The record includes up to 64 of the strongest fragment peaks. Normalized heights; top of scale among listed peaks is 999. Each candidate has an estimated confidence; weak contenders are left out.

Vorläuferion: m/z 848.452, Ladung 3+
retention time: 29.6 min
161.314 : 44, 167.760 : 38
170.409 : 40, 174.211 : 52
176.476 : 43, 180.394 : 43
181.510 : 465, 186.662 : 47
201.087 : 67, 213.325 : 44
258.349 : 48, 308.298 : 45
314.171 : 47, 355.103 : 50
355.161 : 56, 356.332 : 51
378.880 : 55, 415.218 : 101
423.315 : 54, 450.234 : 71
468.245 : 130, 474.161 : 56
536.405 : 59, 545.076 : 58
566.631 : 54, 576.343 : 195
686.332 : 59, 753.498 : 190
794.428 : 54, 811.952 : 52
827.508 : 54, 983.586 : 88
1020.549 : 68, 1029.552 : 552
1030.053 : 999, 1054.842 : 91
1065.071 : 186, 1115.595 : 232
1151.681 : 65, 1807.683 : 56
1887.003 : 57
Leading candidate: EALTAPSGRPDPEAPATEPLLAAIR
How sure: 90%
Elemental formula: C111H183N31O37
Calculated monoisotopic mass: 2542.3391 Da
Bond coverage: 7 of 24
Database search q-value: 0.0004
Protein match: Uncharacterized protein (CHLRE_03g186750v5, A0A2K3DY56)
Residues: 352-376
Organism: Chlamydomonas reinhardtii
Assigned peaks: 753.498 -> y7 | 983.586 -> y9 +TE | 1151.681 -> y11 +PA | 576.343 -> y11^2 | 1029.552 -> y20^2 | 1065.071 -> y21^2 +A | 1115.595 -> y22^2 +T | 201.087 -> b2 +EA | 314.171 -> b3 +L | 415.218 -> b4 +T | 1020.549 -> y20-H2O^2 | 468.245 -> b5-H2O | 1030.053 -> y20^2 13C

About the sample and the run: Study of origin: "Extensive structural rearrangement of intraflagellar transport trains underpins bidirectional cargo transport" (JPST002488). Biological source: Chlamydomonas reinhardtii. Sample conditions: strain: CC-4422 (dhc1b-3, mt+); genotype: dhc1b-3 temperature-sensitive dynein-2 heavy chain mutant; material: cilia; treatment: 34 °C for 10 hours, in situ DSSO cross-linking; medium: Tris-acetate-phosphate (TAP); extract: DSSO cross-linked peptides, size exclusion chromatography fraction; fraction: SEC A4. enzyme=trypsin. Mass spectrometer: Orbitrap Eclipse.